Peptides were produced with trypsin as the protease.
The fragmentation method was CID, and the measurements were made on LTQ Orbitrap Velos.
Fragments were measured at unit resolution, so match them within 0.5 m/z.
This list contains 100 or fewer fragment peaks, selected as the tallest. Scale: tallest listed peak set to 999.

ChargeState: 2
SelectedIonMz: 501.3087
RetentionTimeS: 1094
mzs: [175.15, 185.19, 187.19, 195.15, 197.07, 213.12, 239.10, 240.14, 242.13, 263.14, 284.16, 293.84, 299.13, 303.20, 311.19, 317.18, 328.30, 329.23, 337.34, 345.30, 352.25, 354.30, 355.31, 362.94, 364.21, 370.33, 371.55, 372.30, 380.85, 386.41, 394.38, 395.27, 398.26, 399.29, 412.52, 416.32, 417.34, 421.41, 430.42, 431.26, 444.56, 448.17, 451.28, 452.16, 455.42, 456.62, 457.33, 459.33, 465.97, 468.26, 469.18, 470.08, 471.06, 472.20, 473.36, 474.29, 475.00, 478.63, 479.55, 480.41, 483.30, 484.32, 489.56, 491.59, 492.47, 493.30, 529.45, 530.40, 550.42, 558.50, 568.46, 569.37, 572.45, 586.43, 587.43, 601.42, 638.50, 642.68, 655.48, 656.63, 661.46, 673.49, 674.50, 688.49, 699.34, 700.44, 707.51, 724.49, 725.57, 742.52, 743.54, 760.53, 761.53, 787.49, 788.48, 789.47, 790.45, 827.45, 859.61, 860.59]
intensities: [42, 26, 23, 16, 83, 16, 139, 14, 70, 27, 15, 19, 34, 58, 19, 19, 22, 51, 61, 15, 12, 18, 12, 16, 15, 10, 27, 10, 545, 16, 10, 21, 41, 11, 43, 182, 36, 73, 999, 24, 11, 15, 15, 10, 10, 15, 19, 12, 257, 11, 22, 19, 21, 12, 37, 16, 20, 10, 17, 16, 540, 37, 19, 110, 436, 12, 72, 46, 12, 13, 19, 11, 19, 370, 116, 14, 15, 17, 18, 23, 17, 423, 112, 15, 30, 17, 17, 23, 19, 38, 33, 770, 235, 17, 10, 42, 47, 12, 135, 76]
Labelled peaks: 175.15: y(1)+ | 303.20: y(2)+ | 416.32: y(3)+ | 529.45: y(4)+ | 586.43: y(5)+ | 673.49: y(6)+ | 337.34: y(6)++ | 760.53: y(7)+ | 380.85: y(7)++ | 859.61: y(8)+ | 430.42: y(8)++ | 465.97: y(9)++ | 242.13: b(3)+ | 329.23: b(4)+ | 473.36: b(6)+ | 699.34: b(8)+ | 742.52: y(7)-H2O+ | 492.47: p-H2O++ | 417.34: y(3)+ isotope | 474.29: b(6)+ isotope | 587.43: y(5)+ isotope | 674.50: y(6)+ isotope | 700.44: b(8)+ isotope | 761.53: y(7)+ isotope | 860.59: y(8)+ isotope
Candidates, best first:
- AAVSSGIIKR	99%
Elemental formula: C43H80N14O13 | Matched intensity: 69% | Observed mass: 1000.603 Da | Order taken from the database: none